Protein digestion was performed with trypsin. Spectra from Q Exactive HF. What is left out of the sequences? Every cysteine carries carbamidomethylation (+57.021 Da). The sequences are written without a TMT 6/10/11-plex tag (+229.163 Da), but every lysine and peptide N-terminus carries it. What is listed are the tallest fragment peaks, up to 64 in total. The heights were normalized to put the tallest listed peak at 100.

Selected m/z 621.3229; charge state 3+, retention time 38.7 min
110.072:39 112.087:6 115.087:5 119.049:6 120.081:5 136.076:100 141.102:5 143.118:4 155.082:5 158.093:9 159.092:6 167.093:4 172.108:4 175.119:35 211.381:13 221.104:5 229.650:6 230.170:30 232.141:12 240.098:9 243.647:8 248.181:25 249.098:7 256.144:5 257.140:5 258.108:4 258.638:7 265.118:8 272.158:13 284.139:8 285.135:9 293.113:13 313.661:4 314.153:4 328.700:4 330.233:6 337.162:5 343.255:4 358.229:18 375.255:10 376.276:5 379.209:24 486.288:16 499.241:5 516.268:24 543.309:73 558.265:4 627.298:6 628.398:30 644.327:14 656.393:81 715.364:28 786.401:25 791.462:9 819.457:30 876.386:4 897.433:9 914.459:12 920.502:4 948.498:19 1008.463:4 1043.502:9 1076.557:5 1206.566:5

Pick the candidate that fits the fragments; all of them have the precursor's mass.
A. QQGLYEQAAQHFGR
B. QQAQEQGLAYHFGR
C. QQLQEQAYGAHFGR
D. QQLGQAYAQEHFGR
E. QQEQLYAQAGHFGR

Candidate A. Matched b and y ions by option: 18 for A, 7 for B, 8 for C, 9 for D and 8 for E.

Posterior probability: 0.99
Assigned peaks:
ion	m/z
Imm-H	110.07
Imm-R-NH3	112.09
Imm-F	120.08
Imm-Y	136.08
y1-NH3	158.09
y1	175.12
whole tag	230.17
y2	232.14
internal EQ-H2O	240.10
internal HF-CO	257.14
internal EQ	258.11
y4²⁺	258.64
internal YE-CO	265.12
internal HF	285.14
internal YE	293.11
y5-NH3²⁺	314.15
a1	330.23
internal AQH	337.16
b1	358.23
y3	379.21
b2	486.29
y4-NH3	499.24
y4	516.27
b3	543.31
y5-NH3	627.30
a4	628.40
y5	644.33
b4	656.39
y6	715.36
y7	786.40
a5	791.46
b5	819.46
y8-NH3	897.43
y8	914.46
a6	920.50
b6	948.50
y9	1043.50
b7	1076.56
y10	1206.57